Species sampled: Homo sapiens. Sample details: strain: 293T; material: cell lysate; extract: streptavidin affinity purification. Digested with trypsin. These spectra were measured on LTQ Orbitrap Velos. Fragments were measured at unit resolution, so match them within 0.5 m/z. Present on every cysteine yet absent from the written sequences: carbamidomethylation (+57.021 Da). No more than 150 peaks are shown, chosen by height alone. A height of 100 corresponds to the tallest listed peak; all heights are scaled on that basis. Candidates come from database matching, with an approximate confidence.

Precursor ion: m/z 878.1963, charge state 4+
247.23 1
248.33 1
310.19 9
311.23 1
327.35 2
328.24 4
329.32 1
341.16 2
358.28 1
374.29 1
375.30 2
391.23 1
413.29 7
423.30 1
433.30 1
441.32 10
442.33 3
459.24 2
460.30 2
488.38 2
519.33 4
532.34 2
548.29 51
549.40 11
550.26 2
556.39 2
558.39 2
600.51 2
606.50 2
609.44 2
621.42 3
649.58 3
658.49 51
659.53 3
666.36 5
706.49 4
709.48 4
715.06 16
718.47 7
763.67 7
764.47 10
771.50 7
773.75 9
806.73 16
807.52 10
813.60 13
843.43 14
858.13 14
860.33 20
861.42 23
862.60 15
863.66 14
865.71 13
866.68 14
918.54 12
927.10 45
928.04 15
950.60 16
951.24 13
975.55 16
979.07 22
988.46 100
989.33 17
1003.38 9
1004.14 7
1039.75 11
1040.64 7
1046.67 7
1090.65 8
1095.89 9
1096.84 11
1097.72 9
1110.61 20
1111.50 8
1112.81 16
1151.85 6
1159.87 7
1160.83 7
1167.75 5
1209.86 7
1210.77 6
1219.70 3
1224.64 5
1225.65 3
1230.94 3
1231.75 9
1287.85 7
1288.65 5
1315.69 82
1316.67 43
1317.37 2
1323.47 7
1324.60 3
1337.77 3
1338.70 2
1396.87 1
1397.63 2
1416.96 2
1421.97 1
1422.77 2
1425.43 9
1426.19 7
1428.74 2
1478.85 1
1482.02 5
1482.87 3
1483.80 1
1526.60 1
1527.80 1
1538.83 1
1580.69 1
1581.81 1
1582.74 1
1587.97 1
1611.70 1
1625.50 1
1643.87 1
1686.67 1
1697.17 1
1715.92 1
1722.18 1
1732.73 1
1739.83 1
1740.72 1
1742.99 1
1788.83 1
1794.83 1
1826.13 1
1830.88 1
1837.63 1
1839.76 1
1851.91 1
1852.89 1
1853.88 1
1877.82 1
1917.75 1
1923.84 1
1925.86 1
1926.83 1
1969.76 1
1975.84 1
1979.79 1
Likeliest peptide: LQVEHPCTEM[Oxidation]VADVNLPAAQLQIAM[Oxidation]GIPLYR
Confidence: almost certain, 98%
Modifications: oxidation on M10 and oxidation on M25 | Precursor mass error: +1.3 ppm | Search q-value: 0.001 | From protein: Acetyl-CoA carboxylase 1 (ACACA, Q13085) | Protein positions: 442-472 | Taxon: Homo sapiens | Neutral mass: 3508.756 Da | Order not fixed by the main ion series: L1-Q2, E4-M10, V11-A12, D13-V14, N15-L16, L21-I23, P28-R31
Interpreted peaks: 341.16 is b3, 548.29 is y4, 549.40 is y4 isotope, 621.42 is b10++, 706.49 is b12++, 718.47 is y6, 813.60 is b14++, 861.42 is b15-H2O++, 865.71 is y7, 927.10 is b16++, 975.55 is b17++, 1046.67 is b19++, 1090.65 is y29+++, 1110.61 is b20++, 1224.64 is b10-NH3, 1225.65 is b10-NH3 isotope, 1287.85 is b23++, 1425.43 is b26++, 1482.02 is b27++